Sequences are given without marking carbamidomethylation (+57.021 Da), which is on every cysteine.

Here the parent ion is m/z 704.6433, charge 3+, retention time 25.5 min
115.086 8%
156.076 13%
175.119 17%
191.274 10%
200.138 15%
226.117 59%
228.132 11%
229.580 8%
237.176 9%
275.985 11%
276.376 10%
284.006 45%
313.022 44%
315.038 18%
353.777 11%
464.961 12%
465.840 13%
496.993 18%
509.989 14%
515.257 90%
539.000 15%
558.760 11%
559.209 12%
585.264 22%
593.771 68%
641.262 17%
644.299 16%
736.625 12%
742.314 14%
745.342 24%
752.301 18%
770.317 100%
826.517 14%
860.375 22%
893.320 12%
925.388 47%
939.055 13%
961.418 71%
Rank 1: [Acetyl]-NPPSEETEPQTDTEPNER
Confidence: strong, 90%
Modified residues: acetylation on the N-terminus | Chemical formula: C85H130N24O39 | Precursor mass error: +7.3 ppm | Explained intensity: 41% | Taxon: Homo sapiens | Observed mass: 2110.908 Da
Marked peaks: 175.119 -> y1, 226.117 -> a2, 515.257 -> y4, 585.264 -> y10-NH3^2, 593.771 -> y10^2, 644.299 -> y5, 745.342 -> y6, 860.375 -> y7, 961.418 -> y8

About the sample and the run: Source species: Homo sapiens. Fragmentation mode: HCD.